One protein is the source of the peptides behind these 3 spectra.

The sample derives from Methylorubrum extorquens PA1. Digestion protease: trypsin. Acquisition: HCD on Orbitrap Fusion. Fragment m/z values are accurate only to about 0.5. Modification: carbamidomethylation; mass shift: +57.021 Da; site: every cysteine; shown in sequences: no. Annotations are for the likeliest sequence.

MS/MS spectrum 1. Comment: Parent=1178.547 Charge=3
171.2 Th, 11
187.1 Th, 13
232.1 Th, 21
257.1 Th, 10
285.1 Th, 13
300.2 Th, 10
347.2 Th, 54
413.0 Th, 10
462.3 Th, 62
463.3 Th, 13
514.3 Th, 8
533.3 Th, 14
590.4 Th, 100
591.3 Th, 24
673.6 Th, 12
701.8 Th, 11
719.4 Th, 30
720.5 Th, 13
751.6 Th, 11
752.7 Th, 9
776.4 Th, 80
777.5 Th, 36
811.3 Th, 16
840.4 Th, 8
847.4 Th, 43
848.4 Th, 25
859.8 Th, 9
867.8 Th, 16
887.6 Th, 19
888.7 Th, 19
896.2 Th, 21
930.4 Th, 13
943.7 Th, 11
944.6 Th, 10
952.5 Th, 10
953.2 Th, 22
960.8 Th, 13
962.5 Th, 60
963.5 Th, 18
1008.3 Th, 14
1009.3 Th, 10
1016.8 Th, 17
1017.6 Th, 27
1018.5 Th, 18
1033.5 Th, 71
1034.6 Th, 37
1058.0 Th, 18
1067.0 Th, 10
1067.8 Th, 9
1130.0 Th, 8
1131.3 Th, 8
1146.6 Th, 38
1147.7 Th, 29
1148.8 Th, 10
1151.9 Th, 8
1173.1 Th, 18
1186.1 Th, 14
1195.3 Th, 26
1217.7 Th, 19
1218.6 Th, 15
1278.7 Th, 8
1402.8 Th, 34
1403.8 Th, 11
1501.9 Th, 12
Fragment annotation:
347.2 → y3
462.3 → y4
533.3 → y5
590.4 → y6
719.4 → y7
776.4 → y8
847.4 → y9
962.5 → y10
1033.5 → y11
1146.6 → y12
1217.7 → y13
673.6 → y14^2+
1402.8 → y15
1501.9 → y16
751.6 → y16^2+
867.8 → b15^2+
896.2 → b16^2+
952.5 → b17^2+
1067.0 → b19^2+
943.7 → b17-H2O^2+
232.1 → y2 or y4^2+
463.3 → y4 isotope
591.3 → y6 isotope
720.5 → y7 isotope
777.5 → y8 isotope
848.4 → y9 isotope
963.5 → y10 isotope
1034.6 → y11 isotope
1147.7 → y12 isotope
1218.6 → y13 isotope
1403.8 → y15 isotope
Shortlist:
1. GESVTEREQFNLDDLGLEVGQALADAGEGADDRG | 0.99

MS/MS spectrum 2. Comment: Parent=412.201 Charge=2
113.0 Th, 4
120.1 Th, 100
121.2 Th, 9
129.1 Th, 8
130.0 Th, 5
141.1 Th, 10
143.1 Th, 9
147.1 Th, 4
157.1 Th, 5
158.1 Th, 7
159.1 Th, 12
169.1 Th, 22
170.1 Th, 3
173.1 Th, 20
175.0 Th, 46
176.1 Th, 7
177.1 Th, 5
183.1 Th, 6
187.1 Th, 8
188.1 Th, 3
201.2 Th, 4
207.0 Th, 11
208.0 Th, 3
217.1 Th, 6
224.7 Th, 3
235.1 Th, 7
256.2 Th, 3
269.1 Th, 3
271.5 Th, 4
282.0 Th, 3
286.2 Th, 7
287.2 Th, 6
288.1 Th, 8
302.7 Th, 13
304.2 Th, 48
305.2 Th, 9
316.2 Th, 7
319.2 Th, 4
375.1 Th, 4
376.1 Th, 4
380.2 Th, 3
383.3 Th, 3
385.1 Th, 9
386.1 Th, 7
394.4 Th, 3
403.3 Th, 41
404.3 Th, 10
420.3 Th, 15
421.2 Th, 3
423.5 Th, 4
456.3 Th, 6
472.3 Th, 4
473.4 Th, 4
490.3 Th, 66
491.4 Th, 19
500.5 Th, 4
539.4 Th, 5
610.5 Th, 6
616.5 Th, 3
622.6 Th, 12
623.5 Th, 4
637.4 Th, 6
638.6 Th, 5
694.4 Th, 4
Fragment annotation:
175.0 → y1
304.2 → y2
490.3 → y4
637.4 → y5
694.4 → y6
187.1 → b2
421.2 → b4
157.1 → y1-H2O
286.2 → y2-H2O
472.3 → y4-H2O
169.1 → b2-H2O
316.2 → b3-H2O
159.1 → a2
120.1 → immonium F
491.4 → y4 isotope
Shortlist:
1. EGFSVER | 0.99

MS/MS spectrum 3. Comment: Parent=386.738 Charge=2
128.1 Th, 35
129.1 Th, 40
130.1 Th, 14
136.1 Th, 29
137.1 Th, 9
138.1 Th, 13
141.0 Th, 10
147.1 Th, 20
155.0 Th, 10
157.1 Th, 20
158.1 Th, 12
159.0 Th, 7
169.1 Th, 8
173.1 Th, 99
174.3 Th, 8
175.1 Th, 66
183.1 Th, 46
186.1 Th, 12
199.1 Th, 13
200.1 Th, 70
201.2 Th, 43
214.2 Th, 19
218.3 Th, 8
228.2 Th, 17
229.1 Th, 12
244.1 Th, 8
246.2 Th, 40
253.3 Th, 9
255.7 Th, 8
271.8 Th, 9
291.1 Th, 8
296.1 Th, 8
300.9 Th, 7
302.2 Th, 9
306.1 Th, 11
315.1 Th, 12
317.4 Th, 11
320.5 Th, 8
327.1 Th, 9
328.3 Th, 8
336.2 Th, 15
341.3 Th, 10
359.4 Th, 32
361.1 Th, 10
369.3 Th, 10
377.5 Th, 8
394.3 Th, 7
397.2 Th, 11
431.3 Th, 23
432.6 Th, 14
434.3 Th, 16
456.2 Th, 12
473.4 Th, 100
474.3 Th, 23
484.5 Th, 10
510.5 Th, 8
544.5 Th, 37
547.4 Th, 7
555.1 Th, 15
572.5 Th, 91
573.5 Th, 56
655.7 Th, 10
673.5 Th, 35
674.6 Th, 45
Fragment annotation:
246.2 → y2
359.4 → y3
473.4 → y4
572.5 → y5
673.5 → y6
341.3 → y3-H2O
510.5 → b5-NH3
474.3 → y4 isotope
Shortlist:
1. VTVNIAR | 0.99

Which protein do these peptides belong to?
Large ribosomal subunit protein bL9 (rplI, A9W8G1).

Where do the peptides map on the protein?
EGFSVER (105-111), VTVNIAR (140-146), GESVTEREQFNLDDLGLEVGQALADAGEGADDRG (157-190).

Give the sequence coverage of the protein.
48 of 190 amino acid residues (25%).